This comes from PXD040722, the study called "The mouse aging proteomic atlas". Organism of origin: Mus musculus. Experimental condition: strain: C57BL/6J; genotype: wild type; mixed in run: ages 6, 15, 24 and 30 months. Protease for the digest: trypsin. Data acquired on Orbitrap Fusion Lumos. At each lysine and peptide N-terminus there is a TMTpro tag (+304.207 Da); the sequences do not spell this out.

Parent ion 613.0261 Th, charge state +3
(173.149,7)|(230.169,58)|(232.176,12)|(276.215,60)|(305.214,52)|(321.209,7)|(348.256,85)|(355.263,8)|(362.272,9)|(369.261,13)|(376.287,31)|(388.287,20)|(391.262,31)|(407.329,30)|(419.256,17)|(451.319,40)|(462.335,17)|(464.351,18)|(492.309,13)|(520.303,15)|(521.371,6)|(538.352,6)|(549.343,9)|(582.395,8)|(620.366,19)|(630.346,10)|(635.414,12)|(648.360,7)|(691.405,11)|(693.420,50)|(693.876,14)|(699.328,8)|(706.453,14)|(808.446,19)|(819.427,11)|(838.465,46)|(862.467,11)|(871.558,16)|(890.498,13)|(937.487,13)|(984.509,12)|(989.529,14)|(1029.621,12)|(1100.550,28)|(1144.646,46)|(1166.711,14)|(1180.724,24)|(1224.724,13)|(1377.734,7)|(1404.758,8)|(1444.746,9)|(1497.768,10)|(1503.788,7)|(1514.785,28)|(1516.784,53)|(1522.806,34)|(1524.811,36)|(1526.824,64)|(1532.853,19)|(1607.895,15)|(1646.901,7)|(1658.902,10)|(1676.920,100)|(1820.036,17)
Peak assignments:
y1 +K	451.319
y3 +NQ	693.420
y4 +D	808.446
y5 +E	937.487
y6 +Y	1100.550
b1(2+) +K	369.261
b3 +YE	1029.621
b4 +D	1144.646
b6(2+) +NQ	693.876
tag ion	305.214
Proposed peptides:
1) KYEDNQK	secure, 99%
Molecular formula: C63[13C]21H136N14[15N]6O24 | Monoisotopic mass: 1836.0563 Da | Explained intensity: 20% | Backbone bonds with an ion: 5 of 6 | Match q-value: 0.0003 | Protein: Laminin subunit beta-1 (Lamb1, P02469) | Location: 1746-1752 | Precursor neutral mass: 1836.056 Da | Residues whose order the peaks leave open: N5-Q6